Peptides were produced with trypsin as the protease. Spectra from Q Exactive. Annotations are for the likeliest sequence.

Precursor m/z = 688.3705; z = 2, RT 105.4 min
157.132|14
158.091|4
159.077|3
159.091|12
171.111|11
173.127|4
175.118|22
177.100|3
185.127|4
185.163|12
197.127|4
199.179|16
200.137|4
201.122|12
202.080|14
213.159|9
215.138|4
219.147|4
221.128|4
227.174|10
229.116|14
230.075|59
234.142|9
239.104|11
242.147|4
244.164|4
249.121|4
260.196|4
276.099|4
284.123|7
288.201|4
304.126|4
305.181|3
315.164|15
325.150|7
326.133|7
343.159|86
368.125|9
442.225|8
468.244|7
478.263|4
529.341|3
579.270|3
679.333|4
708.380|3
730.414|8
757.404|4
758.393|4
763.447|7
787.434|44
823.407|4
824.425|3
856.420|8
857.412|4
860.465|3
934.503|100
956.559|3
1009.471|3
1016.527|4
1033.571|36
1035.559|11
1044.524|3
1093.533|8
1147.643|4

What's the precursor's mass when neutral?
In daltons, 1374.726, from (m/z − 1.00728) × 2.

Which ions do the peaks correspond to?
175.118 y1; 288.201 y2; 529.341 y4; 730.414 y6; 787.434 y7; 934.503 y8; 1033.571 y9; 230.075 b2; 343.159 b3; 442.225 b4; 158.091 y1-NH3; 325.150 b3-H2O; 326.133 b3-NH3; 202.080 a2; 315.164 a3; 185.163 internal LV-CO; 201.122 internal DL-CO; 213.159 internal LV; 229.116 internal DL; 242.147 internal LQ

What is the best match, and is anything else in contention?
NDLVFGSNLQLR
Confidence: very strong, 99%

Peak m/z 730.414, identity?
The ion y6 gives the peak at m/z 730.414; it corresponds to the last 6 residues (SNLQLR), charge 1+.